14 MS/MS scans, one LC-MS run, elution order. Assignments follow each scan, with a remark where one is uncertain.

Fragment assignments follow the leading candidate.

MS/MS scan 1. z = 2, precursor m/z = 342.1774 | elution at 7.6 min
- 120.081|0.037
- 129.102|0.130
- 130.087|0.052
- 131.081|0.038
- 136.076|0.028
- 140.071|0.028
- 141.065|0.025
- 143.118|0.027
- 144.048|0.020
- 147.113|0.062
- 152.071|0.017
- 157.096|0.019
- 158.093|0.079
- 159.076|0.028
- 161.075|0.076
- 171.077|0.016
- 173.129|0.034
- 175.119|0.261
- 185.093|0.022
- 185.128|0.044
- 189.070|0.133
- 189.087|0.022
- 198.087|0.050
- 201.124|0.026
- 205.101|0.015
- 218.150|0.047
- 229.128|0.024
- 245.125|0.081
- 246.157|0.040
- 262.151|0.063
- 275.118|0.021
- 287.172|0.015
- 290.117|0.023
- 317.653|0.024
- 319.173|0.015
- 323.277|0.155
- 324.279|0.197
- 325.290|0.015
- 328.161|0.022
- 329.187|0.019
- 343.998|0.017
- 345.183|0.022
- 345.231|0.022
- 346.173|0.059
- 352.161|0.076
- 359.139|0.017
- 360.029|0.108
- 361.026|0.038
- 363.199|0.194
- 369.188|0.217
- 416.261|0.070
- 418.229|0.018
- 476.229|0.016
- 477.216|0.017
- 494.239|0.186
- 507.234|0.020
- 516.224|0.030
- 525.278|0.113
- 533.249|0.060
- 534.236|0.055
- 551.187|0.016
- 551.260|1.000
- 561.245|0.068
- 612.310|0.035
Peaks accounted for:
175.119  y1 +R
369.188  y3 +PD[-18.0106]
525.278  y5 +GV
612.310  y6 +S
159.076  b2 +AS
158.093  y1-NH3
352.161  y3-NH3
141.065  b2-H2O
198.087  b3-H2O
131.081  a2
Interpretation: ASGVPD[-18.0106]R (probable)
Calculated monoisotopic mass: 682.3398 Da | Backbone bonds with an ion: 4 of 6 | Order not shown by the fragments: G3-V4, P5-D6

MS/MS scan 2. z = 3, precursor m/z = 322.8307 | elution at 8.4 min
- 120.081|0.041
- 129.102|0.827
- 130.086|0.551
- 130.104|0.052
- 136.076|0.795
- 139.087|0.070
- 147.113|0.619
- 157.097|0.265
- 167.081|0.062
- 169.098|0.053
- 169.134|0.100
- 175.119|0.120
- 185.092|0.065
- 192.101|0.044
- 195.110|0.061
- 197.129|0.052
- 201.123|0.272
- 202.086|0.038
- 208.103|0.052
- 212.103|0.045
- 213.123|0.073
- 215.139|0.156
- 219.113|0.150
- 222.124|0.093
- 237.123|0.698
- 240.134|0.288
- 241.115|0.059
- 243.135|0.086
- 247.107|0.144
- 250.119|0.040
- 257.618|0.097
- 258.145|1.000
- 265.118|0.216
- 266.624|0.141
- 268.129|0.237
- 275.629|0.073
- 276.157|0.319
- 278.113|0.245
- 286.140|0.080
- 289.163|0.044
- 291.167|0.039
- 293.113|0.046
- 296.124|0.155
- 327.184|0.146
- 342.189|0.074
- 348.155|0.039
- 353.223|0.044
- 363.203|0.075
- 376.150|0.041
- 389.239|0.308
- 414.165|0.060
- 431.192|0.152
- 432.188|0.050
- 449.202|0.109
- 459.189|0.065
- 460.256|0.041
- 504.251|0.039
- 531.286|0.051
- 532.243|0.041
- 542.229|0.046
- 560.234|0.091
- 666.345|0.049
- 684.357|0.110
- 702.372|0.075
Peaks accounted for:
147.113  y1 +K
276.157  y2 +E
389.239  y3 +L
702.372  y6 +ET[-18.0106]T
265.118  b2 +TY
129.102  y1-H2O
130.086  y1-NH3
258.145  y2-H2O
684.357  y6-H2O
247.107  b2-H2O
376.150  b3-H2O
459.189  b4-H2O
560.234  b5-H2O
237.123  a2
157.097  internal-T[-18.0106]T-CO
167.081  internal-T[-18.0106]T-H2O
185.092  internal-T[-18.0106]T
197.129  internal-TL-H2O
215.139  internal-TL
243.135  internal-LE
293.113  internal-YE
136.076  imm Y
Interpretation: TYET[-18.0106]TLEK (uncertain); else TYE[-18.0106]TTLEK (outside chance); else TYETT[-18.0106]LEK (outside chance)
Taxon: Homo sapiens

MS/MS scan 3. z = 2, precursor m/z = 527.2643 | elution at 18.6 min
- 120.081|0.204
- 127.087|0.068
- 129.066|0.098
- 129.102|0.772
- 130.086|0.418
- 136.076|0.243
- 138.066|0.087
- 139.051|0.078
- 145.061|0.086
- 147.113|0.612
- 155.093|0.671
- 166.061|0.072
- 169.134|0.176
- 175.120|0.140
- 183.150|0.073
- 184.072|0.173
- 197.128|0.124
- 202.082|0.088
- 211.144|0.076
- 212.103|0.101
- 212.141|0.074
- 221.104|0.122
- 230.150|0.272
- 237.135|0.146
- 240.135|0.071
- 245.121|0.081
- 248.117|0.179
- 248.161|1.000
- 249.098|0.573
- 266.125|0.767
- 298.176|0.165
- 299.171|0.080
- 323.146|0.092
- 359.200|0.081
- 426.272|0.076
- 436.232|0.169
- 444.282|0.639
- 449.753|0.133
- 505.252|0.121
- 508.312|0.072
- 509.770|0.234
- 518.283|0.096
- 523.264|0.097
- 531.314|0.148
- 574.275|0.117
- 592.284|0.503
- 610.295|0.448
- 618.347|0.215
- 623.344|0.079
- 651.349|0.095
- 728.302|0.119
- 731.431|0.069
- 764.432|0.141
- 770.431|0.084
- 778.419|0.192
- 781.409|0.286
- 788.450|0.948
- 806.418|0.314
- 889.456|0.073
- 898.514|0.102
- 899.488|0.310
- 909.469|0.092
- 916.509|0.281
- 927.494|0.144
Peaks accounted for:
147.113  y1 +K
508.312  y4 +FTL
623.344  y5 +D
781.409  y7 +GT
909.469  y9 +GA
145.061  b2 +GS
202.082  b3 +G
129.102  y1-H2O
130.086  y1-NH3
184.072  b3-H2O
120.081  imm F
Interpretation: GSGAGTDFTLK (probable)
Calculated monoisotopic mass: 1052.5138 Da | Backbone bonds with an ion: 6 of 10 | Order not shown by the fragments: G1-S2, G5-T6, F8-L10

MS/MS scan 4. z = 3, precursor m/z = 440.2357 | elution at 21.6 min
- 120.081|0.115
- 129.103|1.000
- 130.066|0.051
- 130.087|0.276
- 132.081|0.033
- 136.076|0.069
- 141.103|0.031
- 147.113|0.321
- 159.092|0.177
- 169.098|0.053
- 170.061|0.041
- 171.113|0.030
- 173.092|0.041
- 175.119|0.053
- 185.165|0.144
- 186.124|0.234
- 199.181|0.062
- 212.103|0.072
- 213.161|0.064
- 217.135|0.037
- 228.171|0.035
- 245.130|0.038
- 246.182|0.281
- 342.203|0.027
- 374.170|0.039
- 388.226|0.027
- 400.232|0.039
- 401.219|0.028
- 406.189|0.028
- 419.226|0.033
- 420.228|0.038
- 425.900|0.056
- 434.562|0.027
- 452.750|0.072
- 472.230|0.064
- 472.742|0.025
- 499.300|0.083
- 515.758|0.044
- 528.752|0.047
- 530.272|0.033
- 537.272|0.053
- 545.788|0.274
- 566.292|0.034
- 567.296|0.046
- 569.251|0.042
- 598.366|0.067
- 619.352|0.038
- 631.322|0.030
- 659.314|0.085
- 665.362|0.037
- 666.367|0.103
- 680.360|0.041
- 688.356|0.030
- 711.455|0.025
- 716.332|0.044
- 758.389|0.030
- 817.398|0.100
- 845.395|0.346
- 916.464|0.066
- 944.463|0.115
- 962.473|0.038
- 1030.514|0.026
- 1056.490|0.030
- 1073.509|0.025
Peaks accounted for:
147.113  y1 +K
246.182  y2 +V
619.352  y5 +PFE
388.226  y6^2 +R
452.750  y7^2 +E
545.788  y8^2 +W
944.463  b7
472.742  b7^2
1073.509  b8 +E
537.272  b8^2
129.103  y1-H2O
130.087  y1-NH3
228.171  y2-H2O
212.103  b2-NH3
1056.490  b8-NH3
528.752  b8-NH3^2
434.562  p-NH3^3
374.170  internal-PFE
472.230  internal-WER
530.272  internal-ERPF
120.081  imm F
159.092  imm W
Interpretation: [+43.0058]-GKWERPFEVK (favoured)

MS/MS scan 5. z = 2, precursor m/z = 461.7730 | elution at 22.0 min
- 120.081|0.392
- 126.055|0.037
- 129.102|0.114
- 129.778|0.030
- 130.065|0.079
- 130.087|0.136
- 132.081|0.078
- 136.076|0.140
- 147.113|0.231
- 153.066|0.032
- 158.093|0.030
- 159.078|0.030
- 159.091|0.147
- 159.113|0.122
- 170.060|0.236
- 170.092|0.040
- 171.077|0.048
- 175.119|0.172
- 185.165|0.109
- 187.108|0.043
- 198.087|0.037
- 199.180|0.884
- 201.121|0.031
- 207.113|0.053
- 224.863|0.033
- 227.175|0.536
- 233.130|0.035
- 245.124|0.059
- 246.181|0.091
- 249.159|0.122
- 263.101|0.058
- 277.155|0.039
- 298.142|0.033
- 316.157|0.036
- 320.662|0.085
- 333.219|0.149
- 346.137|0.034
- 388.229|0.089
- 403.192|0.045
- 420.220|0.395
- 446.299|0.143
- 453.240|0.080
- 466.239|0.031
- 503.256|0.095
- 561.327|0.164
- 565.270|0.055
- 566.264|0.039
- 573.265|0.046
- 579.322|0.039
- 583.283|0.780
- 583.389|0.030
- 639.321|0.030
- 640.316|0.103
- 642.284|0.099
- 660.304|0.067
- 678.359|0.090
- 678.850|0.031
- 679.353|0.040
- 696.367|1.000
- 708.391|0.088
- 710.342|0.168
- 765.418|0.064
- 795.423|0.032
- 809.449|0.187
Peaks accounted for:
147.113  y1 +K
583.283  y4 +SFW[+15.9949]
696.367  y5 +L
809.449  y6 +L
227.175  b2 +LL
129.102  y1-H2O
130.087  y1-NH3
565.270  y4-H2O
566.264  y4-NH3
678.359  y5-H2O
199.180  a2
201.121  internal-LS
120.081  imm F
159.091  imm W
Interpretation: LLLSFW[+15.9949]K (uncertain)

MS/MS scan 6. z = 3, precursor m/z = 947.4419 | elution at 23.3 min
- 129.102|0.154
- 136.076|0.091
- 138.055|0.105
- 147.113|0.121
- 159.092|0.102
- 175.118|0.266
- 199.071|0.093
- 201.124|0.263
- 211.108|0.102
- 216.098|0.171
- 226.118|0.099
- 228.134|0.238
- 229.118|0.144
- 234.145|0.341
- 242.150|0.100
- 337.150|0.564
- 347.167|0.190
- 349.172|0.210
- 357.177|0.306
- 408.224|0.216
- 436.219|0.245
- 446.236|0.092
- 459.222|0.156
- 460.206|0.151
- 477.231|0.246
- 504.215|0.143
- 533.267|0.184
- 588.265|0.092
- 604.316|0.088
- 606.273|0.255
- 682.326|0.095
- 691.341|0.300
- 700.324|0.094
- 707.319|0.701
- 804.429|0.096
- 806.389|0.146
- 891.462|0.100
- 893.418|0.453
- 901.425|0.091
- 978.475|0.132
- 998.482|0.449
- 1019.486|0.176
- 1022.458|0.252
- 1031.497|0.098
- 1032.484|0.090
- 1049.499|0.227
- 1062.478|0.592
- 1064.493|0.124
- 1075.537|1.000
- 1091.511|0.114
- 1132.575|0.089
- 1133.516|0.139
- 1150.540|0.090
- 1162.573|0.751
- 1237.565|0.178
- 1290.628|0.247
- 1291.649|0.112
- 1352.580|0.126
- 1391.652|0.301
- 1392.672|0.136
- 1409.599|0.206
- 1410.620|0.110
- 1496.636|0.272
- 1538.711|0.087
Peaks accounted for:
175.118  y1 +R
347.167  y3 +GD
446.236  y4 +V
533.267  y5 +S
604.316  y6 +A
691.341  y7 +S
804.429  y8 +L
891.462  y9 +S
978.475  y10 +S
1075.537  y11 +P
1162.573  y12 +S
1290.628  y13 +Q
1391.652  y14 +T
1133.516  y21^2
226.118  internal-PGA
357.177  internal-DIQ
Interpretation: LC[+57.0215]FPGARC[+57.0215]DIQMTQSPSSLSASVGDR (secure)
Calculated monoisotopic mass: 2839.3051 Da | Backbone bonds with an ion: 14 of 25 | Order not shown by the fragments: L1-G5, A6-M12, G24-D25

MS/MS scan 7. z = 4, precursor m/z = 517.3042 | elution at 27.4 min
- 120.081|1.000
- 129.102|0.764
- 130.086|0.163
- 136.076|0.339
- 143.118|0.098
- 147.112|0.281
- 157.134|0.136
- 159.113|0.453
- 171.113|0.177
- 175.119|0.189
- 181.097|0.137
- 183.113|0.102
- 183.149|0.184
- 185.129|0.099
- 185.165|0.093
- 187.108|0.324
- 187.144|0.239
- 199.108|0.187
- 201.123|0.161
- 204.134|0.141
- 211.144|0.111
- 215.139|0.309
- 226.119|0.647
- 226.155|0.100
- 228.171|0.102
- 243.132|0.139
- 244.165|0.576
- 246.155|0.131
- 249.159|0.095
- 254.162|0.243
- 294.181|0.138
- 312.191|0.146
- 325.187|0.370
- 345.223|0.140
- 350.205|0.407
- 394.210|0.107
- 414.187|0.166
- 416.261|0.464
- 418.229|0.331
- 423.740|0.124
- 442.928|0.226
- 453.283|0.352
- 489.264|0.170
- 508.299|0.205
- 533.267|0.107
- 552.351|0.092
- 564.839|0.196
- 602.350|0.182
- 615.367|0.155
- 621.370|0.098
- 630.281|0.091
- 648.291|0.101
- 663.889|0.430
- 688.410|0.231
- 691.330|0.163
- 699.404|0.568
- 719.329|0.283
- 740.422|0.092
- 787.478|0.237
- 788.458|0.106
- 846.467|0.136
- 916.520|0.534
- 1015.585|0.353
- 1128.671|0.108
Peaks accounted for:
147.112  y1 +K
204.134  y2 +G
159.113  y3^2 +L
688.410  y6 +SR[+14.0157]N
787.478  y7 +V
916.520  y8 +E
1015.585  y9 +V
508.299  y9^2
1128.671  y10 +L
564.839  y10^2
615.367  y11^2 +T
663.889  y12^2 +P
442.928  y12^3
228.171  b2 +KV
453.283  b4 +PQ
552.351  b5 +V
129.102  y1-H2O
130.086  y1-NH3
187.108  y2-NH3
211.144  b2-NH3
621.370  b6-H2O
294.181  internal-PTL-H2O
312.191  internal-PTL
325.187  internal-VPQ
Interpretation: KVPQVSTPTLVEVSR[+14.0157]NLGK (probable)
Calculated monoisotopic mass: 2065.1895 Da | Backbone bonds with an ion: 13 of 18 | Taxon: Homo sapiens | Order not shown by the fragments: K1-V2, P3-Q4, S6-T7, S14-N16

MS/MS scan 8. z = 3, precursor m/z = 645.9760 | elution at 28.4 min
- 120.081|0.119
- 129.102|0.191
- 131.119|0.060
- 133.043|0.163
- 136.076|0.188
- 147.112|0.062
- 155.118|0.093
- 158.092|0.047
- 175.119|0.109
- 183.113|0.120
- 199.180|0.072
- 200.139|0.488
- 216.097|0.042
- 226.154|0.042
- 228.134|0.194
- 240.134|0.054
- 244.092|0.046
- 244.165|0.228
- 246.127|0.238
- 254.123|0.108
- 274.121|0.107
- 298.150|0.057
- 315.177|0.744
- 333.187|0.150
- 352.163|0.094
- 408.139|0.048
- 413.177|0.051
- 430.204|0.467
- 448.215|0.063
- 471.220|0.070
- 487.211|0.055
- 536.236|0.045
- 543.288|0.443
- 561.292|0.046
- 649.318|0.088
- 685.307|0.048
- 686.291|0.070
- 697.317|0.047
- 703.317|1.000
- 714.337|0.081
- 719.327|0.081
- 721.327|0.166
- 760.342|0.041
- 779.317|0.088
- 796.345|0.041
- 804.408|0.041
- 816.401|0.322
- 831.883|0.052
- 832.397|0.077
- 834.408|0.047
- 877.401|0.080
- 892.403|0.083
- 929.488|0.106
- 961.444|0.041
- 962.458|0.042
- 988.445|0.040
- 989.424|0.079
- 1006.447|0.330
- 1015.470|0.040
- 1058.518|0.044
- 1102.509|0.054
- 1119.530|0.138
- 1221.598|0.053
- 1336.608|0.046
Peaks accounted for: none
Interpretation: not identified

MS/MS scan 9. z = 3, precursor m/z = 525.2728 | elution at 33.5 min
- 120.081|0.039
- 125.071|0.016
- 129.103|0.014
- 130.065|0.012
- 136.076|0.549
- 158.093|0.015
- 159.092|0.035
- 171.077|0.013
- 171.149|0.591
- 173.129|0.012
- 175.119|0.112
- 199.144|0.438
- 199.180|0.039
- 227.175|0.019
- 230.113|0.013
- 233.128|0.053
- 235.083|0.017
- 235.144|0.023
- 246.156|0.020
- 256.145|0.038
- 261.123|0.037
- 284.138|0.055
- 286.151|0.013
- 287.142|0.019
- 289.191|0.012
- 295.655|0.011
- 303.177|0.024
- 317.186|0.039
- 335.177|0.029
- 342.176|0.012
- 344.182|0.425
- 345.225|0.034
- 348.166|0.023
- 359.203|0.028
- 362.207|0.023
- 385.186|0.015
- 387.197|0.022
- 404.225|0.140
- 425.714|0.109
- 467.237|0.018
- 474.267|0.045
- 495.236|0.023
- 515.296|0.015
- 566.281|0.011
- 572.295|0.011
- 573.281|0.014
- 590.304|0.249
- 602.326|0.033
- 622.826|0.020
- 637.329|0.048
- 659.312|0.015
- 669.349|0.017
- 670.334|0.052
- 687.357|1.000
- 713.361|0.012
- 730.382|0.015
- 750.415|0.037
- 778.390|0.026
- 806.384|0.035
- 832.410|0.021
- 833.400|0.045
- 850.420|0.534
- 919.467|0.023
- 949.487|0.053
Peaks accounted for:
175.119  y1 +R
246.156  y2 +A
345.225  y3 +V
474.267  y4 +E
637.329  y5 +Y
750.415  y6 +L
566.281  y9^2 +N[-17.0265]HF
622.826  y10^2 +L
158.093  y1-NH3
659.312  b6-H2O
806.384  b7-H2O
919.467  b8-H2O
120.081  imm F
136.076  imm Y
Interpretation: ESLLN[-17.0265]HFLYEVAR (favoured)

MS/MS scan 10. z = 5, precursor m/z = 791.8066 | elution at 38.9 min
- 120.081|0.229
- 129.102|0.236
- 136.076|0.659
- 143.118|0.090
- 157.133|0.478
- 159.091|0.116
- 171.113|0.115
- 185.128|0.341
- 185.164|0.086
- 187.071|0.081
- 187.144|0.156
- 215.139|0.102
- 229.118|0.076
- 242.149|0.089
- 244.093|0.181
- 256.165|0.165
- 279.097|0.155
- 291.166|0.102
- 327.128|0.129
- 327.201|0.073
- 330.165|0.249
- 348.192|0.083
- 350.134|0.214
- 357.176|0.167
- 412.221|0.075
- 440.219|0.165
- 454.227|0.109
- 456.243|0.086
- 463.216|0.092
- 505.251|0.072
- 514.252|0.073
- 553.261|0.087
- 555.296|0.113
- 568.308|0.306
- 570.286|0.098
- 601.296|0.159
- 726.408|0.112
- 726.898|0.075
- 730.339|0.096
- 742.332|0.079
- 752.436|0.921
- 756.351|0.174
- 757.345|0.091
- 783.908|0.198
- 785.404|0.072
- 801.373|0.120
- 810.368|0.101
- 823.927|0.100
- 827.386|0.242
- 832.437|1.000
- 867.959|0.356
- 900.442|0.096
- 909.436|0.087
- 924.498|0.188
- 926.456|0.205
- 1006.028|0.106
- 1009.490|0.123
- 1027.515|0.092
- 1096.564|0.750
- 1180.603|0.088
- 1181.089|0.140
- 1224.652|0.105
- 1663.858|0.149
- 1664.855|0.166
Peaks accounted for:
291.166  y3 +GSK
454.227  y4 +Y
601.296  y5 +F
730.339  y6 +E
801.373  y7 +A
900.442  y8 +V
1096.564  y10 +PV
1224.652  y11 +K
783.908  y14^2 +N[+0.9840]NL
1663.858  y15 +P
832.437  y15^2
555.296  y15^3
867.959  y16^2 +A
924.498  y17^2 +L
1006.028  y18^2 +Y
1180.603  y21^2 +YDA
185.128  b2 +AI
256.165  b3 +A
327.201  b4 +A
570.286  b6 +NE
756.351  b8 +AD
827.386  b9 +A
926.456  b10 +V
1027.515  b11 +T
129.102  y1-H2O
823.927  y15-NH3^2
553.261  b6-NH3
810.368  b9-NH3
909.436  b10-NH3
1009.490  b11-H2O
157.133  a2
143.118  internal-AV-CO
171.113  internal-AV
187.071  internal-AD
187.144  internal-TL-CO
215.139  internal-TL
229.118  internal-LD
242.149  internal-AGL
244.093  internal-NE
279.097  internal-YD
327.128  internal-PN[+0.9840]N
330.165  internal-TLD
348.192  internal-AYL
350.134  internal-YDA
357.176  internal-ADAV
463.216  internal-DAYL
568.308  internal-PN[+0.9840]NLK
120.081  imm F
136.076  imm Y
1664.855  y15 isotope
Interpretation: AIAANEADAVTLDAGLVYDAYLAPN[+0.9840]NLKPVVAEFYGSK (uncertain); else AIAANEADAVTLDAGLVYDAYLAPNN[+0.9840]LKPVVAEFYGSK (uncertain)
Taxon: Homo sapiens

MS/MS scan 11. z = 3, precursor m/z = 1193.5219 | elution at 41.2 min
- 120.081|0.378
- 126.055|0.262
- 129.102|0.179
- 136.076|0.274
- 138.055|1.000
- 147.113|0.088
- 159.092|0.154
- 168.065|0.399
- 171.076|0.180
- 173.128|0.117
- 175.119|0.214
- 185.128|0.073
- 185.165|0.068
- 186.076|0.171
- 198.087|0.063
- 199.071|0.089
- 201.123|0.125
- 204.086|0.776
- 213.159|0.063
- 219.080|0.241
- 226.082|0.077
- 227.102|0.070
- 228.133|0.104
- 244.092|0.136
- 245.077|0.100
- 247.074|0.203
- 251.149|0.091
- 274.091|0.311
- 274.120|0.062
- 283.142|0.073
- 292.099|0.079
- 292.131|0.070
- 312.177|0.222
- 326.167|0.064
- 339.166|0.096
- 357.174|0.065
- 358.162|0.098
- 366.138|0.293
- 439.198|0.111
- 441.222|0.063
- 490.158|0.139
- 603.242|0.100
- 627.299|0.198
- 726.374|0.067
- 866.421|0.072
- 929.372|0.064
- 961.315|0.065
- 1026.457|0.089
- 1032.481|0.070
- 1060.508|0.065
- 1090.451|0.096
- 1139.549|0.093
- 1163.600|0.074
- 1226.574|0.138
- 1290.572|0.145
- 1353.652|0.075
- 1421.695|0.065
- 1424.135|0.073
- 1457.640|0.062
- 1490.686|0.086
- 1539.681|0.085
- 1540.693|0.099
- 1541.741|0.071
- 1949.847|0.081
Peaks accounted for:
175.119  y1 +R
312.177  y2 +H
441.222  y3 +E
627.299  y4 +W
726.374  y5 +V
1090.451  y8 +C[+57.0215]GM[+15.9949]
1290.572  y10 +SL
1490.686  y12 +SL
1949.847  y16
247.074  b2 +DM
490.158  b4 +EN
603.242  b5 +L
866.421  y7-CH4SO
1026.457  y8-CH4SO
1226.574  y10-CH4SO
219.080  a2
339.166  internal-ENL-H2O
357.174  internal-ENL
358.162  internal-LED
439.198  internal-FYQ
120.081  imm F
136.076  imm Y
159.092  imm W
Interpretation: DMENLEDVFYQMIDESQSLSLC[+57.0215]GM[+15.9949]VWEHR isolated at M+1 (probable)
Calculated monoisotopic mass: 3576.5306 Da | Backbone bonds with an ion: 12 of 28 | Taxon: Homo sapiens | Order not shown by the fragments: D1-M2, E3-N4, E6-I13, D14-Q17, S18-L19, S20-L21, C22-M24

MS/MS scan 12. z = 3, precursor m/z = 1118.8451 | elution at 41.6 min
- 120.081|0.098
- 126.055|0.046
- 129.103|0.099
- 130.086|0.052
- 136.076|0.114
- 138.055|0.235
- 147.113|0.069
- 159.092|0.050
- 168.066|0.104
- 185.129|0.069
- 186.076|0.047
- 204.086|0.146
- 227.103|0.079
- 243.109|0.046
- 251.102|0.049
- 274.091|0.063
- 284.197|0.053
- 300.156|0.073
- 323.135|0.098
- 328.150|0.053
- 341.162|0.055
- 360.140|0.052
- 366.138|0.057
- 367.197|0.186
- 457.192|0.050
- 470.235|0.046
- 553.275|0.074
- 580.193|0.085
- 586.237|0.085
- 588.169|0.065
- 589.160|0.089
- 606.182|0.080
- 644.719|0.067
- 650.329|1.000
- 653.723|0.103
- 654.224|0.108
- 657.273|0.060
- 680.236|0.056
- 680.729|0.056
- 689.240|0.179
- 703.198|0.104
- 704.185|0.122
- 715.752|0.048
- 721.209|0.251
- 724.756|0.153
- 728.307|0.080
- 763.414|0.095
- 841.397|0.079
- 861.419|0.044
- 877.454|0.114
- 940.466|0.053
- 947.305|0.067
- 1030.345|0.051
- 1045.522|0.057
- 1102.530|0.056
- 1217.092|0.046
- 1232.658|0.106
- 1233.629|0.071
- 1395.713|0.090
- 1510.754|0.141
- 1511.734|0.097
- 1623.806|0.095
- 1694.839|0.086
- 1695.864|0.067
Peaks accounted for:
147.113  y1 +K
367.197  y3 +GY
553.275  y4 +W
650.329  y5 +P
763.414  y6 +L
877.454  y7 +N
1232.658  y10 +INQ
1395.713  y11 +Y
1510.754  y12 +D
1623.806  y13 +I
1694.839  y14 +A
606.182  b5
721.209  b6 +D
947.305  b8 +PE
129.103  y1-H2O
130.086  y1-NH3
1102.530  y9-NH3
323.135  b3-NH3
588.169  b5-H2O
589.160  b5-NH3
703.198  b6-H2O
704.185  b6-NH3
1030.345  b9-H2O
185.129  internal-AL
227.103  internal-PE
243.109  internal-NQ
284.197  internal-ALV
300.156  internal-AID
328.150  internal-PET
341.162  internal-PWG
360.140  internal-ETE
457.192  internal-PETE
470.235  internal-INQN
586.237  internal-PETEE
657.273  internal-PETEEA
136.076  imm Y
159.092  imm W
Interpretation: QPNC[+47.9847]DDPETEEAALVAIDYINQNLPWGYK (probable)
Calculated monoisotopic mass: 3353.5034 Da | Backbone bonds with an ion: 14 of 28 | Taxon: Homo sapiens | Order not shown by the fragments: Q1-D5, P7-E8, T9-V15, I20-Q22, G27-Y28

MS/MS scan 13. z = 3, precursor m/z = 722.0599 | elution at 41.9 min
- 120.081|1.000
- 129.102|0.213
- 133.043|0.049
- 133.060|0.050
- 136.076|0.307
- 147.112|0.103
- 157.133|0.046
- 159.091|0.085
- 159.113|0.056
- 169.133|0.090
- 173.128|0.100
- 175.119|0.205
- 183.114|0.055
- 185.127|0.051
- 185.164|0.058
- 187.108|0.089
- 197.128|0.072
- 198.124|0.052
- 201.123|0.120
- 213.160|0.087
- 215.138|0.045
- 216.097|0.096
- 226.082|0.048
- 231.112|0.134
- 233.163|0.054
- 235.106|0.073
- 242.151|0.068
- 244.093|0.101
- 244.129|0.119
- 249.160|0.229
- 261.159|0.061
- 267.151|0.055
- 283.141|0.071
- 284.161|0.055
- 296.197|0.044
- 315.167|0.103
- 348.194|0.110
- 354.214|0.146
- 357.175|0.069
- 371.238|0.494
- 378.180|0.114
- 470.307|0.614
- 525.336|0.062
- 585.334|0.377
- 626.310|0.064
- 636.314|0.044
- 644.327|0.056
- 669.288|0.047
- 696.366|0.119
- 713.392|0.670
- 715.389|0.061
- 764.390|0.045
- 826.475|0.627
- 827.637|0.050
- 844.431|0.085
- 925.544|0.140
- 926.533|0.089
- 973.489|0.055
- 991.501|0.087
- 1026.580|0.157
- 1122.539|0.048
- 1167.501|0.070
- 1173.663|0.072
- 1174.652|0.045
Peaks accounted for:
175.119  y1 +R
371.238  y3 +PV
470.307  y4 +V
585.334  y5 +D
713.392  y6 +Q
826.475  y7 +L
925.544  y8 +V
1026.580  y9 +T
1173.663  y10 +F
187.108  b2 +VS
644.327  b6
844.431  b8 +SL
991.501  b9 +F
354.214  y3-NH3
284.161  y5-H2O^2
696.366  y6-NH3
348.194  y6-H2O^2
283.141  b3-H2O
626.310  b6-H2O
973.489  b9-H2O
159.113  a2
169.133  internal-VP-CO
173.128  internal-LS-CO
183.114  internal-LS-H2O
185.164  internal-VL-CO
197.128  internal-VP
201.123  internal-LS
213.160  internal-VL
215.138  internal-TL
216.097  internal-NQ[+0.9840]-CO
233.163  internal-LF-CO
242.151  internal-LQ
244.093  internal-NQ[+0.9840]
261.159  internal-LF
296.197  internal-VPV
357.175  internal-LQD
120.081  imm F
Interpretation: VSNQ[+0.9840]TLSLFFTVLQDVPVR (favoured); else VSN[+0.9840]QTLSLFFTVLQDVPVR (outside chance)
Taxon: Homo sapiens

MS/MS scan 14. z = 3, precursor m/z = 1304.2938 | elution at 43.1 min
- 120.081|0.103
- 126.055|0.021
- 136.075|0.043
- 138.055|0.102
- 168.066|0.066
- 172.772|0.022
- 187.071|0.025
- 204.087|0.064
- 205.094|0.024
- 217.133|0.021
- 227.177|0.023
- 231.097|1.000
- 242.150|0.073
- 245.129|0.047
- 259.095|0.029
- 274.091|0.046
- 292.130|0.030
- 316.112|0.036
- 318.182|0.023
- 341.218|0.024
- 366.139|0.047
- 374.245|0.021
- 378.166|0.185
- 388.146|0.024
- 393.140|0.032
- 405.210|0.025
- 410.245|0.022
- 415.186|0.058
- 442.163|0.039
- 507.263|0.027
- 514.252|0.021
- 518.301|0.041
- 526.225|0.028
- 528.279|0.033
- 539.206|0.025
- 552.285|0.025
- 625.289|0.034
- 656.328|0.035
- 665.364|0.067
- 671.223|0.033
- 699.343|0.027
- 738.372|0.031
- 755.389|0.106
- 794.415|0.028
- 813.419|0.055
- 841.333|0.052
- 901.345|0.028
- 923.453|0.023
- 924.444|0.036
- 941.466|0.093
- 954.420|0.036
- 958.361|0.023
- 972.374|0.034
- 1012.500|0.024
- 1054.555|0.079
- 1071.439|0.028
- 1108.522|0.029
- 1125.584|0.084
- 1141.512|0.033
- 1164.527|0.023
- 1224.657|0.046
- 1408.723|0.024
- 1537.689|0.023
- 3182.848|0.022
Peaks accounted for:
231.097  y2 +PD
378.166  y3 +F
242.150  b2 +LQ
341.218  b3 +V
656.328  b6 +GEE
755.389  b7 +V
941.466  b8 +W
1054.555  b9 +L
1125.584  b10 +A
1224.657  b11 +V
738.372  b7-NH3
923.453  b8-H2O
924.444  b8-NH3
187.071  internal-GE
217.133  internal-FP-CO
227.177  internal-LL
245.129  internal-FP
292.130  internal-FSG
316.112  internal-GEE
318.182  internal-GFL
374.245  internal-FLL
388.146  internal-QGSD
393.140  internal-NDY
405.210  internal-SGFL
442.163  internal-DYY
528.279  internal-EVWL
120.081  imm F
136.075  imm Y
Interpretation: LQVGEEVWLAVNDYYDMVGIQGSDSVFSGFLLFPD isolated at M+1 (probable)
Calculated monoisotopic mass: 3908.8495 Da | Backbone bonds with an ion: 10 of 34 | Taxon: Homo sapiens | Order not shown by the fragments: L1-Q2, G4-E6, N12-L32, P34-D35

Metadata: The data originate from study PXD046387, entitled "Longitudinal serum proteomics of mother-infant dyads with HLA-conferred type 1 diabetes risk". Taxon: Homo sapiens. The sample: material: cord blood serum; clinical group: HLA-conferred type 1 diabetes risk; time: birth. The enzyme used for digestion was trypsin. These are HCD spectra acquired on Q Exactive HF.